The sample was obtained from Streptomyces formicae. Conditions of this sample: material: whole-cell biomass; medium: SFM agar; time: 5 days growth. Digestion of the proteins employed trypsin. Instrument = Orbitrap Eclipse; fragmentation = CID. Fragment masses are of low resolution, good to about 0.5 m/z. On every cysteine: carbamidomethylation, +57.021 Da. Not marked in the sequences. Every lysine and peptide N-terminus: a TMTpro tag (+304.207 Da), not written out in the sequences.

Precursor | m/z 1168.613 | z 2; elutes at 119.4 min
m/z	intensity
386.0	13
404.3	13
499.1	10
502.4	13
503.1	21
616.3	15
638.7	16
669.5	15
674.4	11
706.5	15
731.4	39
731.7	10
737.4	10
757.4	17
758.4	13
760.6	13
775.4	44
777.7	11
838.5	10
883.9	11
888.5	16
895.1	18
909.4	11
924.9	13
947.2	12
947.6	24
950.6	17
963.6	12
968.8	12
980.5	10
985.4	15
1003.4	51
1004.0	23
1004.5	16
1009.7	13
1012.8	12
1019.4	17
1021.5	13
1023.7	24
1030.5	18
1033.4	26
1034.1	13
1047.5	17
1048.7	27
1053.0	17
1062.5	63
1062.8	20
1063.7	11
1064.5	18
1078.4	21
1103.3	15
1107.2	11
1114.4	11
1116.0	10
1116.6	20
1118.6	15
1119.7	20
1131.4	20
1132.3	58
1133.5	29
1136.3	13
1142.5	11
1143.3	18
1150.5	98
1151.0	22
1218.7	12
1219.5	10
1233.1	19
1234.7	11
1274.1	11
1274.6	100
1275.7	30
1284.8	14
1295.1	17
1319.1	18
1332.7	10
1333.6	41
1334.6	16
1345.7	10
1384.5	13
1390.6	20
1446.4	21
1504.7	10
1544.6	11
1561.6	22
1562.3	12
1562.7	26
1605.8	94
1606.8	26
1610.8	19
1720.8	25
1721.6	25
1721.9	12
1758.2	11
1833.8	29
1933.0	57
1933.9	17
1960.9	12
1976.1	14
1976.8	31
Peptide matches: {"VVIDSEDGVDLDTIAEVSR": "very strong"}
Theoretical neutral mass: 2335.2079 Da; Intensity explained: 40%; Bonds covered: 12 of 18; Protein: Ribosome maturation factor RimP (rimP, A0A291QH75); Position in protein: 40-58; Species: Streptomyces formicae; Order taken from the database: S5-E6, L11-D12, I14-E16, V17-R19
Ions assigned: 674.4 [y(6)], 775.4 [y(7)], 1003.4 [y(9)], 502.4 [y(9) 2+], 1118.6 [y(10)], 1274.6 [y(12)], 1605.8 [y(15)], 1720.8 [y(16)], 1833.8 [y(17)], 1933.0 [y(18)], 404.3 [b(1)], 616.3 [b(3)], 731.4 [b(4)], 947.6 [b(6)], 1062.5 [b(7)], 1119.7 [b(8)], 1218.7 [b(9)], 1333.6 [b(10)], 1561.6 [b(12)], 1976.1 [b(16)], 757.4 [y(7)-H2O], 1219.5 [b(9) 13C], 1275.7 [y(12) 13C], 1334.6 [b(10) 13C], 1606.8 [y(15) 13C], 1721.6 [y(16) 13C], 1933.9 [y(18) 13C]